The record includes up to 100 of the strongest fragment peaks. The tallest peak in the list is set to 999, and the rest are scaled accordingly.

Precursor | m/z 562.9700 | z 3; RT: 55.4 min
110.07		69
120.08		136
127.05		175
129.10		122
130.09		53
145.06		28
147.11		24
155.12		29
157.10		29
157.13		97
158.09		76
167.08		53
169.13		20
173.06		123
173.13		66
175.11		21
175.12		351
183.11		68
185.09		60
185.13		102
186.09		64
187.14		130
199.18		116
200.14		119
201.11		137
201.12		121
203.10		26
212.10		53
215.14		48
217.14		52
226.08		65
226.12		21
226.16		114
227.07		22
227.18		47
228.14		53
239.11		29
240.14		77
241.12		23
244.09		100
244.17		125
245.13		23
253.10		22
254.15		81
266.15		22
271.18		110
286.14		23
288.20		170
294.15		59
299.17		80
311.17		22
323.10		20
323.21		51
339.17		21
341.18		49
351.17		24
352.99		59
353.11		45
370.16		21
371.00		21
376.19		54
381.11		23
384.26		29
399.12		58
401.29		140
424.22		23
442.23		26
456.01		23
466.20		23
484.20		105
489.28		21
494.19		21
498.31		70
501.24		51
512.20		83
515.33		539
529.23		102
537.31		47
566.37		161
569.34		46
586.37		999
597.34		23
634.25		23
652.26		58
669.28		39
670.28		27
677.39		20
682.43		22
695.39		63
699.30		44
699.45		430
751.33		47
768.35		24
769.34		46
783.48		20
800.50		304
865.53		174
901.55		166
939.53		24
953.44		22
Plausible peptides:
  GDENIGTVTTLANILR (highly likely)
Modified residues: none | Chemical formula: C71H123N21O26 | Bonds covered: 10 of 15 | Protein match: Phospholipase B1, membrane-associated (PLB1, Q6P1J6) | Protein's organism: Homo sapiens | Neutral mass: 1685.888 Da | Order not shown by the fragments: G1-D2, E3-I5, G6-V8
Matched peaks: 175.12 -> y(1), 288.20 -> y(2), 401.29 -> y(3), 515.33 -> y(4), 586.37 -> y(5), 699.45 -> y(6), 800.50 -> y(7), 901.55 -> y(8), 173.06 -> b(2), 529.23 -> b(5), 158.09 -> y(1)-NH3, 271.18 -> y(2)-NH3, 384.26 -> y(3)-NH3, 498.31 -> y(4)-NH3, 569.34 -> y(5)-NH3, 682.43 -> y(6)-NH3, 783.48 -> y(7)-NH3, 399.12 -> b(4)-NH3, 512.20 -> b(5)-NH3, 669.28 -> b(7)-H2O, 670.28 -> b(7)-NH3, 768.35 -> b(8)-H2O, 769.34 -> b(8)-NH3, 145.06 -> a(2), 501.24 -> a(5), 157.13 -> int(LA-CO), 173.13 -> int(TV-CO), 175.11 -> int(TT-CO), 183.11 -> int(TV-H2O), 185.09 -> int(TT-H2O), 185.13 -> int(LA), 186.09 -> int(AN), 187.14 -> int(TL-CO), 199.18 -> int(IL-CO), 200.14 -> int(NI-CO), 201.12 -> int(TV), 203.10 -> int(TT), 215.14 -> int(TL), 226.08 -> int(EN-H2O), 227.18 -> int(IL), 228.14 -> int(NI), 244.09 -> int(EN), 299.17 -> int(LAN)

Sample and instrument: The biological material was derived from Homo sapiens. The fragments were produced by HCD.